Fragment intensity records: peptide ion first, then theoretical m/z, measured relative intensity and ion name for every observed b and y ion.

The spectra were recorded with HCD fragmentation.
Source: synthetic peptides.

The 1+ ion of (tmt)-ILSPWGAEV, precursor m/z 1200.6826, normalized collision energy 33
343.254: 53% <b1+>
456.338: 65% <b2+>
543.370: 100% <b3+>
561.267: 2% <y5+>
640.423: 3% <b4+>
658.320: 34% <y6+>
745.352: 7% <y7+>
826.502: 21% <b5+>
858.436: 2% <y8+>
883.524: 22% <b6+>
954.561: 20% <b7+>
1083.604: 20% <b8+>

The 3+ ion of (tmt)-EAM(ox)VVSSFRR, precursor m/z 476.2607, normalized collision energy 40
166.114: 1% <y2++>
175.119: 79% <y1+>
239.648: 8% <y3++>
283.164: 14% <y4++>
326.680: 11% <y5++>
331.220: 18% <y2+>
359.213: 37% <b1+>
376.214: 12% <y6++>
425.748: 10% <y7++>
430.250: 100% <b2+>
565.320: 8% <y4+>
577.285: 43% <b3+>
652.353: 26% <y5+>
676.354: 10% <b4+>
751.421: 12% <y6+>
850.489: 3% <y7+>

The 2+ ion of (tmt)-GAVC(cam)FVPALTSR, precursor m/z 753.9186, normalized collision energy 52
175.119: 51% <y1+>
262.151: 13% <y2+>
287.192: 67% <b1+>
358.229: 100% <b2+>
363.199: 6% <y3+>
457.297: 76% <b3+>
476.283: 3% <y4+>
547.320: 3% <y5+>
617.328: 78% <b4+>
644.373: 10% <y6+>
764.396: 22% <b5+>
863.465: 5% <b6+>
1050.540: 1% <y9+>

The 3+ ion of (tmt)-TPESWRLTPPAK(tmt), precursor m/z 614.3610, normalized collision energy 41
272.686: 16% <y3++>
321.213: 21% <y4++>
331.218: 55% <b1+>
376.276: 33% <y1+>
447.313: 17% <y2+>
493.766: 22% <b6++>
506.329: 1% <y7++>
544.366: 64% <y3+>
550.309: 2% <b7++>
557.313: 25% <b3+>
599.369: 5% <y8++>
600.832: 4% <b8++>
641.418: 100% <y4+>
642.885: 18% <y9++>
644.345: 33% <b4+>
649.359: 1% <b9++>
697.885: 3% <b10++>
707.406: 2% <y10++>
733.404: 2% <b11++>
742.466: 15% <y5+>
755.933: 40% <y11++>
830.425: 9% <b5+>
855.550: 6% <y6+>
986.526: 1% <b6+>
1200.657: 2% <b8+>

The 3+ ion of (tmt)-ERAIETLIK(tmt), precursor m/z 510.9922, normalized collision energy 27
245.184: 8% <y2++>
258.161: 12% <b2++>
293.679: 9% <b3++>
301.726: 4% <y3++>
350.221: 11% <b4++>
359.213: 4% <b1+>
376.276: 72% <y1+>
414.742: 100% <b5++>
465.266: 33% <b6++>
489.360: 82% <y2+>
521.808: 66% <b7++>
578.350: 24% <b8++>
586.882: 9% <y8++>
602.444: 18% <y3+>
703.492: 25% <y4+>
828.478: 3% <b5+>
832.534: 3% <y5+>
929.525: 3% <b6+>
945.618: 3% <y6+>
1042.609: 4% <b7+>
1155.693: 2% <b8+>